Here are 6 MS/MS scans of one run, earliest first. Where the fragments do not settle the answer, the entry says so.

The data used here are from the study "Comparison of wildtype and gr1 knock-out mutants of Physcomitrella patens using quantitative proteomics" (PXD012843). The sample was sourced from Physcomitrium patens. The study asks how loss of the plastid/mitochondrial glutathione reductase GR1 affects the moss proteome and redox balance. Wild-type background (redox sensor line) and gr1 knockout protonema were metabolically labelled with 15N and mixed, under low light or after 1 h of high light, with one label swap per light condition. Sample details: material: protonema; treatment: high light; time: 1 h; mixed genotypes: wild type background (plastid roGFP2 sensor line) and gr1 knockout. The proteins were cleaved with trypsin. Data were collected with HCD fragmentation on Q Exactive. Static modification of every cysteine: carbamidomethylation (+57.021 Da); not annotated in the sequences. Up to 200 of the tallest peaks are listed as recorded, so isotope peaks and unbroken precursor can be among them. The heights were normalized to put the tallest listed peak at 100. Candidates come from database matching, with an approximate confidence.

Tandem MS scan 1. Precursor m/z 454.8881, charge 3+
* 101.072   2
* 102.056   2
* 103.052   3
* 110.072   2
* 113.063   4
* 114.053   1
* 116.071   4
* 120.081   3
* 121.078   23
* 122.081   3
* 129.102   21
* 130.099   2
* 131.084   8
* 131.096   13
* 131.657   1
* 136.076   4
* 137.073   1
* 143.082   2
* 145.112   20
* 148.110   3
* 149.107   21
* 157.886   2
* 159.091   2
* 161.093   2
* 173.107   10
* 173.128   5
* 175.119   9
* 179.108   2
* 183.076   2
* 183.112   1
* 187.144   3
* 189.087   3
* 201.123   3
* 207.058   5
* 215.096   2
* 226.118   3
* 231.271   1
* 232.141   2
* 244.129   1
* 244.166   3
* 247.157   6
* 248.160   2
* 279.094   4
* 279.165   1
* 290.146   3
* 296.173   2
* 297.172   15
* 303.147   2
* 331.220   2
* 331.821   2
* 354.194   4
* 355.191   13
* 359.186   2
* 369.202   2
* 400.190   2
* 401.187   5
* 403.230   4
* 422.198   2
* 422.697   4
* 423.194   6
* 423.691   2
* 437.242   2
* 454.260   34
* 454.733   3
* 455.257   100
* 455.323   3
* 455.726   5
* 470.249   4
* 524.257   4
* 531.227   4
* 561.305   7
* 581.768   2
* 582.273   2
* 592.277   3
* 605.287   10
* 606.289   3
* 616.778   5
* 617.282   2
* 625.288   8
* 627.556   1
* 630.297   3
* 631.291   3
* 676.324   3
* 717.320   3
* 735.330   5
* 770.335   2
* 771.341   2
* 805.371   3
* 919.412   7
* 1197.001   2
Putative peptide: LSDKNEDGTLDR
Conf.: firm
Next best: none found
Formula: C54H91N17O24
Calculated monoisotopic mass: 1361.6423 Da
Explained intensity: 13%
Bond coverage: 10 of 11
Ion assignments:
y1+	175.119
y2+	290.146
y3+	403.230
y5+	561.305
y6+	676.324
y7+	805.371
y8+	919.412
y9++	524.257
y10++	581.768
y11++	625.288
b2+	201.123
y4-NH3++	244.129
y11-NH3++	616.778
b2-H2O+	183.112
a2+	173.128
immonium E	102.056
y10++ 13C	582.273
y11-NH3++ 13C	617.282

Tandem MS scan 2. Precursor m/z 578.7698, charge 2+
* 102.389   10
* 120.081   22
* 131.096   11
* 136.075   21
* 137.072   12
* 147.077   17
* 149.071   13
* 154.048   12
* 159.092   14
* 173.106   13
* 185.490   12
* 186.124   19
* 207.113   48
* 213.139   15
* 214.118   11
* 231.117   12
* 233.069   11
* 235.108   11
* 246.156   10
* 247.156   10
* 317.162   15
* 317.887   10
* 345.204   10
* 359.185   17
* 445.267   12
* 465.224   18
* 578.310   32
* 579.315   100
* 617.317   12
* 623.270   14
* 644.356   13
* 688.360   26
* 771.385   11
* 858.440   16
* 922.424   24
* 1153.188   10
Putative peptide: SFSM(ox)AELEAR
Conf.: good
Next best: none found
Formula: C48H77N13O18S
Calculated monoisotopic mass: 1155.5230 Da
Explained intensity: 24%
Bond coverage: 4 of 9
Ion assignments:
y2+	246.156
y5+	617.317
y6+	688.360
y8+	922.424
b2+	235.108
a2+	207.113
immonium F	120.081

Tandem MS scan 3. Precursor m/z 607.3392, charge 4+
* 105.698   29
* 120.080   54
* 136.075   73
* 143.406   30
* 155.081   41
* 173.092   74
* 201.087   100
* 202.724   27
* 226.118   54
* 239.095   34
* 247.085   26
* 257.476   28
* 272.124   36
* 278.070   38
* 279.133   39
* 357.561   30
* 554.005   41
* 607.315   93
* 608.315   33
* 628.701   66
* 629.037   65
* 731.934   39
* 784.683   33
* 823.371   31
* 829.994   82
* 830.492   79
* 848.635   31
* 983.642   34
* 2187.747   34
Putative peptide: AEEAAAPGAPVAPVKEEAKPVIGPK
Conf.: tentative
Next best: none found
Ion assignments:
y14++	731.934
y16++	829.994
y19+++	628.701
b2+	201.087
a2+	173.092
internal APG	226.118
internal EAA	272.124
y19+++ 13C	629.037
y16++ 13C	830.492

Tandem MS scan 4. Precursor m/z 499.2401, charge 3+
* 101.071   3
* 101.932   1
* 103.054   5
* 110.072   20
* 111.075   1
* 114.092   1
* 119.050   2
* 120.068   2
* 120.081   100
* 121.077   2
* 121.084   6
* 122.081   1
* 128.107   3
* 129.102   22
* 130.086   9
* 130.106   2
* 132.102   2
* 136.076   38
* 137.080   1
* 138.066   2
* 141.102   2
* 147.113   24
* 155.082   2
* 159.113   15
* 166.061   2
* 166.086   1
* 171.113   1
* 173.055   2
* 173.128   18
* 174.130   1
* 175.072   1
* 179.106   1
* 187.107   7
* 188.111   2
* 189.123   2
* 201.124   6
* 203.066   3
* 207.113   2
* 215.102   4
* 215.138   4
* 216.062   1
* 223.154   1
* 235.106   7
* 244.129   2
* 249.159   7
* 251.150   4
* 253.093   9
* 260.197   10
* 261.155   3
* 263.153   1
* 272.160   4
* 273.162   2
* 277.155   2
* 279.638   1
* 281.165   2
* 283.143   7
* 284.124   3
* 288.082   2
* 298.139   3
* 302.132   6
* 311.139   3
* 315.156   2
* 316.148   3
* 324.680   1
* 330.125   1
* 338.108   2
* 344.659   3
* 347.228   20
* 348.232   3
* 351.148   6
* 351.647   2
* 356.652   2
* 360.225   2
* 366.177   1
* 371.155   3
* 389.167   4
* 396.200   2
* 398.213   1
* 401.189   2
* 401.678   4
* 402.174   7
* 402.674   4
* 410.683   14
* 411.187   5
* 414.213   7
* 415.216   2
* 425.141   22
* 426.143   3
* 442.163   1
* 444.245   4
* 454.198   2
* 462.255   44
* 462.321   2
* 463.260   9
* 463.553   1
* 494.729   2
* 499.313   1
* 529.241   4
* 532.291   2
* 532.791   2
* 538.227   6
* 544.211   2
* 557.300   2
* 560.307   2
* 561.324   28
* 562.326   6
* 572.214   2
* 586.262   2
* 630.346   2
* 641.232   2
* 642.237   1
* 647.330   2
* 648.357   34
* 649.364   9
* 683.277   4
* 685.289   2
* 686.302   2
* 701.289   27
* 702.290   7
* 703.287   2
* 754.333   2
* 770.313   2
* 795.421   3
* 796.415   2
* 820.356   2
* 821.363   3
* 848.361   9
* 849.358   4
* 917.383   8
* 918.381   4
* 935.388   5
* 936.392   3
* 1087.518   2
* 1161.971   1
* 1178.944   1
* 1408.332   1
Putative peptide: YLHDGDFSVDSLK
Conf.: firm
Next best: none found
Formula: C67H98N16O23
Calculated monoisotopic mass: 1494.6991 Da
Explained intensity: 80%
Bond coverage: 11 of 12
Ion assignments:
y1+	147.113
y2+	260.197
y3+	347.228
y4+	462.255
y5+	561.324
y5++	281.165
y6+	648.357
y6++	324.680
y7+	795.421
y7++	398.213
b2+	277.155
b3+	414.213
b4+	529.241
b5+	586.262
b6+	701.289
b6++	351.148
b7+	848.361
b8+	935.388
y1-H2O+	129.102
y1-NH3+	130.086
y4-H2O+	444.245
y5-H2O++	272.160
y6-H2O+	630.346
b3-H2O+	396.200
b6-H2O+	683.277
b8-H2O+	917.383
a2+	249.159
a7+	820.356
internal SV-CO	159.113
internal DG	173.055
internal SL-CO	173.128
internal DS-CO	175.072
internal SV	187.107
internal SL	201.124
internal DS	203.066
internal FS-CO	207.113
internal VD	215.102
internal LH-CO	223.154
internal FS	235.106
internal LH	251.150
internal HD	253.093
internal SVD-H2O	284.124
internal DGD	288.082
internal DSL-H2O	298.139
internal SVD	302.132
internal DSL	316.148
internal LHD	366.177
internal SVDS	389.167
internal VDSL	415.216
internal HDGD	425.141
immonium H	110.072
immonium F	120.081
immonium Y	136.076
immonium H 13C	111.075
immonium F 13C	121.084
y1-H2O+ 13C	130.106
immonium Y 13C	137.080
internal SL-CO 13C	174.130
internal SV 13C	188.111
y3+ 13C	348.232
b6++ 13C	351.647
internal HDGD 13C	426.143
y4+ 13C	463.260
y5+ 13C	562.326
y6+ 13C	649.364
b6+ 13C	702.290
b6+ 13C2	703.287
b7+ 13C	849.358
b8-H2O+ 13C	918.381
b8+ 13C	936.392

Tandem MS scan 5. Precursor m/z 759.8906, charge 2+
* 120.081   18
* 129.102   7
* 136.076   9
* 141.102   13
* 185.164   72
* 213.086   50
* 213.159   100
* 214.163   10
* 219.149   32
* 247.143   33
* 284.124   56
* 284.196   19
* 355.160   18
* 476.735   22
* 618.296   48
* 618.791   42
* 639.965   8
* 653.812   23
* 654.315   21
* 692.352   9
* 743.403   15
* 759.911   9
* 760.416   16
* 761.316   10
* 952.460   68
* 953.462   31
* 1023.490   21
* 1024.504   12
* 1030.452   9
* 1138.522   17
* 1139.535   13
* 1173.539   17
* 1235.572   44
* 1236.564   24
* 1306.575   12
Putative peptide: IVAPDAPYSDETLK
Conf.: good
Next best: none found
Formula: C68H107N15O24
Calculated monoisotopic mass: 1517.7613 Da
Explained intensity: 71%
Bond coverage: 6 of 13
Ion assignments:
y6+	692.352
y8+	952.460
y8++	476.735
y9+	1023.490
y10+	1138.522
y11+	1235.572
y11++	618.296
y12++	653.812
b2+	213.159
b3+	284.196
y1-H2O+	129.102
a2+	185.164
internal PD	213.086
internal APD	284.124
internal APDA	355.160
immonium Y	136.076
b2+ 13C	214.163
y12++ 13C	654.315
y8+ 13C	953.462
y10+ 13C	1139.535

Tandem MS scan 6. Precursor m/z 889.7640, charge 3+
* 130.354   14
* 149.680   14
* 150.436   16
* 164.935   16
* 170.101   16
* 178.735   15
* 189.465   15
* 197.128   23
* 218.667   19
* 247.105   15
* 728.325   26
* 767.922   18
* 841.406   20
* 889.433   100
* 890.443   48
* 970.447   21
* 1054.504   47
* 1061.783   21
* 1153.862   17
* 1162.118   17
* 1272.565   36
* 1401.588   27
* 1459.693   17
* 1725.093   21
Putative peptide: VPSIIADNEDLVESSQEIDDVHDK
Conf.: good
Next best: none found
Formula: C112H179N29O46
Calculated monoisotopic mass: 2666.2559 Da
Explained intensity: 33%
Bond coverage: 7 of 23
Ion assignments:
y6+	728.325
y7+	841.406
y8+	970.447
y11+	1272.565
y12+	1401.588
b2+	197.128
b10+	1054.504